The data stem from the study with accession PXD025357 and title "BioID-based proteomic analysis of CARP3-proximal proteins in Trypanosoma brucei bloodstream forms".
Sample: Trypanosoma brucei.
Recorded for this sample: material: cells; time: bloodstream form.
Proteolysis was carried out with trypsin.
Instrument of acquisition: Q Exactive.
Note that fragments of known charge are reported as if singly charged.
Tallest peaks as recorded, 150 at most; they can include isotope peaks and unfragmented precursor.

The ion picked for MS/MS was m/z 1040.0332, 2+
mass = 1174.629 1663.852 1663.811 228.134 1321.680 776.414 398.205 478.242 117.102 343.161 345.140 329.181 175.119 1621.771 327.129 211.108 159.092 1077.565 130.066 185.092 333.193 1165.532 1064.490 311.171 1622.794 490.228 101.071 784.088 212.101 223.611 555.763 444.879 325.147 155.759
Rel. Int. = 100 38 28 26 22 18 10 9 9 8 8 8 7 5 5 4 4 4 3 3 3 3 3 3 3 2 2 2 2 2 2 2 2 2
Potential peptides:
#1 VQTSPSGTFPTSLGAAVATMR, 90%
Modified residues: none
Formula: C89H147N25O30S
Bonds covered: 9 of 20
Source protein: Mitochondrial carrier protein, putative (Tb09.211.1750, Q38DX9)
Position in protein: 151-171
Precursor neutral mass: 2078.052 Da
Residues the ladder does not order: V1-Q2, P5-T8, T11-L13, G14-V17, A18-M20
Identified fragments:
- 101.071: immonium Q
- 175.119: y1
- 185.092: int(SP)
- 211.108: b2-NH3
- 228.134: b2
- 311.171: b3-H2O
- 329.181: b3
- 343.161: int(PSGT)
- 398.205: b4-H2O
- 478.242: y4
- 490.228: int(PSGTF)
- 776.414: y8
- 1077.565: y11
- 1174.629: y12
- 1321.680: y13
- 1663.852: y17